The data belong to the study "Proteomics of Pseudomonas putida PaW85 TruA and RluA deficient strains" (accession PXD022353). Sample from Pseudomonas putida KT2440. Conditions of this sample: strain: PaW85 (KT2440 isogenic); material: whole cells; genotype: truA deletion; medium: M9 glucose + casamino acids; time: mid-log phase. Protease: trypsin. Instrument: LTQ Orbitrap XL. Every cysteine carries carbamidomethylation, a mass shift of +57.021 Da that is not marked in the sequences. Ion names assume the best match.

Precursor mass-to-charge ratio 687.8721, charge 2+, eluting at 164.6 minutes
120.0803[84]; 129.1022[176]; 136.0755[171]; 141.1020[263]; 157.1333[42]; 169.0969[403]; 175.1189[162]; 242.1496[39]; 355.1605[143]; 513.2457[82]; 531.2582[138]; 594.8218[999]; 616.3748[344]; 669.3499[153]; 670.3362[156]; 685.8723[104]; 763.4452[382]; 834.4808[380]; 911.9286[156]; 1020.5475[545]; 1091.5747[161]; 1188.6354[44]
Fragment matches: 120.0803 -> immonium F; 169.0969 -> b2-18; 175.1189 -> y1; 355.1605 -> int PAGE; 594.8218 -> y12^2+; 616.3748 -> y6; 763.4452 -> y7; 834.4808 -> y8; 1020.5475 -> y10; 1091.5747 -> y11; 1188.6354 -> y12
Call: VSPAGEAFGSLIAR
Chance of being right: 0.99
Alternatives: -
Chemical formula: C61H99N17O19
Precursor mass error: -0.5 ppm
Explained intensity: 71%
Cleavages seen: 7 of 13
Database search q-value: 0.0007
Order not fixed by the main ion series: V1-S2, G5-E6, G9-A13